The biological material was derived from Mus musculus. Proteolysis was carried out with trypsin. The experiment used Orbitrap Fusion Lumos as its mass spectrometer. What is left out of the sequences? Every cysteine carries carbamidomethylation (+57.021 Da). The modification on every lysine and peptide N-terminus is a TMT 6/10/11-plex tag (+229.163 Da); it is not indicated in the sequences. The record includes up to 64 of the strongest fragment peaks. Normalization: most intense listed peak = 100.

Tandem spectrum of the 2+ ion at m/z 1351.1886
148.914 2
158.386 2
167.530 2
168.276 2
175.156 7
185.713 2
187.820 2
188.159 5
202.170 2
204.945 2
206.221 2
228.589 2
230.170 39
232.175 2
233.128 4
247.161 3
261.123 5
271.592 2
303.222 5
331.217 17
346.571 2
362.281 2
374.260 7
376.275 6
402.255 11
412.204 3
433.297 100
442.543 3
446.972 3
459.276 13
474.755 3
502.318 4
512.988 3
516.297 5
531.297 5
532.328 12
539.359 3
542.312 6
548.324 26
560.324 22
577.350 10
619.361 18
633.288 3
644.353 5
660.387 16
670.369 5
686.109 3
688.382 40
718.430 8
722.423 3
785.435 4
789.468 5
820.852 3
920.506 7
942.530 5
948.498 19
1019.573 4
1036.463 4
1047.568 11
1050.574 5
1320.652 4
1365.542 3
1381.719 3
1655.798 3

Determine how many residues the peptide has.
It has 22 residues.

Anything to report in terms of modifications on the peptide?
Affirmative: deamidation on N20.

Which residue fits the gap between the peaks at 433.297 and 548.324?
Gap 115.027: asparagine (N) with deamidation, residue mass 115.027.

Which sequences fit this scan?
TAGTQPYVGTDTTENFAVAN[Deamidated]GK (prob. 0.99)

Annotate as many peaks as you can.
* 433.297 = y2
* 688.382 = b5
* 230.170 = intact tag
* 548.324 = y3
* 560.324 = b4
* 948.498 = b7
* 619.361 = y4
* 331.217 = b1
* 660.387 = a5
* 459.276 = b3
* 532.328 = a4
* 402.255 = b2
* 1047.568 = b8
* 718.430 = y5
* 920.506 = a7
* 374.260 = a2
* 542.312 = b4-H2O
* 376.275 = y1
* 789.468 = y6
* 261.123 = internal-PY
* 670.369 = b5-H2O
* 531.297 = y3-NH3
* 1050.574 = y8
* 303.222 = a1
* 233.128 = internal-PY-CO
* 785.435 = b6
* 1320.652 = b11
* 1019.573 = a8
* 1381.719 = y11
* 633.288 = internal-PYVGTD

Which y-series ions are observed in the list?
y1, y2, y3, y4, y5, y6, y8 and y11.

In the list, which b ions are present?
b1, b2, b3, b4, b5, b6, b7, b8 and b11.